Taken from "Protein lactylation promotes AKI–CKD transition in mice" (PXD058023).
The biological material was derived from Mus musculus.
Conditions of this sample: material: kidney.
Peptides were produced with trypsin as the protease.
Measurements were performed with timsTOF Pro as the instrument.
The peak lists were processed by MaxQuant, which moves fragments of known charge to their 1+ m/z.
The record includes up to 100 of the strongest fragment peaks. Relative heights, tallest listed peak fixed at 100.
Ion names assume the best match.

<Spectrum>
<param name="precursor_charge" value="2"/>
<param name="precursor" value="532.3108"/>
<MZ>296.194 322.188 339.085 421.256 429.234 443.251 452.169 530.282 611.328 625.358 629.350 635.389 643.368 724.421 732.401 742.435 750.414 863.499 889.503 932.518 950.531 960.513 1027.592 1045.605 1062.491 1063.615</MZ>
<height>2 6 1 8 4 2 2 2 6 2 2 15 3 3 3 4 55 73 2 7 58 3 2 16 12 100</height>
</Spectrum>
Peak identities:
322.19	y(2) +FR
421.26	y(3) +V
635.39	y(4) +K[hydroxyisobutyryl]
750.41	y(5) +D
863.50	y(6) +L
950.53	y(7) +S
429.23	b(4)
643.37	b(5) +K[hydroxyisobutyryl]
742.44	b(6) +V
889.50	b(7) +F
732.40	y(5)-H2O
932.52	y(7)-H2O
296.19	b(3)-H2O
625.36	b(5)-H2O
724.42	b(6)-H2O
1063.62	prec
443.25	int LDK[hydroxyisobutyryl]
530.28	int SLDK[hydroxyisobutyryl]
Sequence: LSLDK[hydroxyisobutyryl]VFR
Probability: 90%
Lower-ranked matches: -
Modified residues: hydroxyisobutyrylation on K5 | Elemental formula: C49H82N12O14 | Precursor mass error: -0.3 ppm | Matched intensity: 89% | Bonds covered: 7 of 7 | Protein: Stomatin-like protein 2, mitochondrial (Stoml2, Q99JB2) | Taxon: Mus musculus